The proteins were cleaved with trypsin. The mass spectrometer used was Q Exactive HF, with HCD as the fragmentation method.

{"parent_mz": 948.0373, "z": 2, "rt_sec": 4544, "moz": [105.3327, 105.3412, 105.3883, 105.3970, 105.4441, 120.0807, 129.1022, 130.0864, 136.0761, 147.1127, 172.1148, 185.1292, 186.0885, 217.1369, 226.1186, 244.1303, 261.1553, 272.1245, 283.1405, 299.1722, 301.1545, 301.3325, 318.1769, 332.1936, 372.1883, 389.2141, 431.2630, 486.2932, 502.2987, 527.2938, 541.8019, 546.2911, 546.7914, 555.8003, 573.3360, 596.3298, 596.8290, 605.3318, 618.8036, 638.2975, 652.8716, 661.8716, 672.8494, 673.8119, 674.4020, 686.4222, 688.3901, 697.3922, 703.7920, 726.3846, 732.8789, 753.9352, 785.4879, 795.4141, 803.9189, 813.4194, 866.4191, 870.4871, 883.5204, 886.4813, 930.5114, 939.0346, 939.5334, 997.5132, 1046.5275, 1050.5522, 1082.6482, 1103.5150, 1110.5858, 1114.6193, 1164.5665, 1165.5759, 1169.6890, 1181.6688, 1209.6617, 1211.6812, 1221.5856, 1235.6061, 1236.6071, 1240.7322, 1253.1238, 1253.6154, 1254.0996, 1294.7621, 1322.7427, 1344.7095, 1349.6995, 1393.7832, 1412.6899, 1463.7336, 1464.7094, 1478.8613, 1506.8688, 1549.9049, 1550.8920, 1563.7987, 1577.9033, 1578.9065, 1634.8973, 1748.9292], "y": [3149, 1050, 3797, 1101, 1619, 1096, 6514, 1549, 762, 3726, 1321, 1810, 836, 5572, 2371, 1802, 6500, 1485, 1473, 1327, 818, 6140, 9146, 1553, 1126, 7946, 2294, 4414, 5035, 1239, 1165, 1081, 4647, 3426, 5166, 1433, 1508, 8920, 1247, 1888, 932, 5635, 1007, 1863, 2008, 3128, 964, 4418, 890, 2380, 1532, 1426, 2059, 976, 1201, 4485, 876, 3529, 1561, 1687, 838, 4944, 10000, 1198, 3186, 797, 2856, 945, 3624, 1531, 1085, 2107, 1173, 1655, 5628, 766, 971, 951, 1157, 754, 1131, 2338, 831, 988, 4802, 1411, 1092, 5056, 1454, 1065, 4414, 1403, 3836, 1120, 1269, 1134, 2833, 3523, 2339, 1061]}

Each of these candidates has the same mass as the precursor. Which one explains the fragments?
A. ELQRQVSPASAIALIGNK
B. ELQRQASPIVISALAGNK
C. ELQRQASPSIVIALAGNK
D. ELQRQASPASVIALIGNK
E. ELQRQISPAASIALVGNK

Best fit: C
Matching b and y ions: 9 for A, 21 for B, 27 for C, 13 for D and 9 for E.

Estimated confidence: 99%
Peak identities: [(939.5334, "prec-17^2"), (318.1769, "y3"), (605.3318, "b11^2"), (389.2141, "y4"), (129.1022, "y1-18"), (261.1553, "y2"), (661.8716, "b12^2"), (1209.6617, "b11"), (573.3360, "y6"), (1393.7832, "b13"), (502.2987, "y5"), (939.0346, "prec-18^2"), (1322.7427, "b12"), (546.7914, "b10-18^2"), (813.4194, "b7"), (697.3922, "b13^2"), (1506.8688, "b14"), (147.1127, "y1"), (1110.5858, "b10"), (1578.9065, "b15 13C"), (555.8003, "b10^2"), (686.4222, "y7"), (1082.6482, "y11"), (1577.9033, "b15"), (726.3846, "b6"), (785.4879, "y8"), (185.1292, "int(IA)"), (244.1303, "y2-17"), (1181.6688, "a11"), (883.5204, "y17^2"), (130.0864, "y1-17"), (596.8290, "b11-18^2 13C"), (272.1245, "int(SPS)"), (596.3298, "b11-18^2"), (753.9352, "b14^2"), (1478.8613, "a14"), (527.2938, "b4"), (997.5132, "b9"), (1169.6890, "y12"), (372.1883, "y4-17"), (1549.9049, "a15"), (795.4141, "b7-18"), (688.3901, "b13-18^2"), (652.8716, "b12-18^2"), (301.1545, "y3-17"), (1240.7322, "y13")]
Probably co-isolated: AYVRLAPDYDALDVANK (2+, m/z 947.49): y3 332.1936, y4 431.2630, y5 546.2911, b6 674.4020, b8 886.4813, b10 1164.5665, b11 1235.6061